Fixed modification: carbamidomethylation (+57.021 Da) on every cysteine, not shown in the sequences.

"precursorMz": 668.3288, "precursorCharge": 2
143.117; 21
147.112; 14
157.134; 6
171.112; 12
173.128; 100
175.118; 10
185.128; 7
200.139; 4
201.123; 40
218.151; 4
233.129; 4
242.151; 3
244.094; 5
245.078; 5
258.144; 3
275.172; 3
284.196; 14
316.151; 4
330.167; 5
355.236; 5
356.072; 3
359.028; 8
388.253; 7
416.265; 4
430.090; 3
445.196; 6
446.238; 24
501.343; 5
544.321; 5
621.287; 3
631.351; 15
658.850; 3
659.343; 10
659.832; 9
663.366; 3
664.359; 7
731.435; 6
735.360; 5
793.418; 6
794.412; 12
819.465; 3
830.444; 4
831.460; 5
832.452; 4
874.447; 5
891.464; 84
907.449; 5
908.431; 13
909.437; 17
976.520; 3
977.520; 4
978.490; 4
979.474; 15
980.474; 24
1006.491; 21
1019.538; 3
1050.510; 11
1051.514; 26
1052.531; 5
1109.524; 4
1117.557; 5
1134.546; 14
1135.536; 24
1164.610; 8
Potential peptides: {"SLEDPYSQQIR": "99%"}
Calculated mass: 1334.6466 Da; Precursor error: -2.7 ppm; Neutral mass: 1334.643 Da
Peak labels:
175.118: y1
416.265: y3
544.321: y4
631.351: y5
794.412: y6
891.464: y7
446.238: y7 2+
1006.491: y8
1135.536: y9
201.123: b2
330.167: b3
445.196: b4
874.447: y7-NH3
173.128: a2
242.151: internal QI
245.078: internal ED

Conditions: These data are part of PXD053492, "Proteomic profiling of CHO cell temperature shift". Sample: Cricetulus griseus. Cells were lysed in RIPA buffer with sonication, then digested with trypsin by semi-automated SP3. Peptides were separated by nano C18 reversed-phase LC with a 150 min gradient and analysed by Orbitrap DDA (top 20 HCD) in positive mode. Experimental condition: strain: CHO-K1 (monoclonal antibody producing); material: cells; medium: SFM-II; treatment: temperature shift to 31 °C. The protease here was trypsin. The mass spectrometer used was Orbitrap Eclipse, with HCD as the fragmentation method.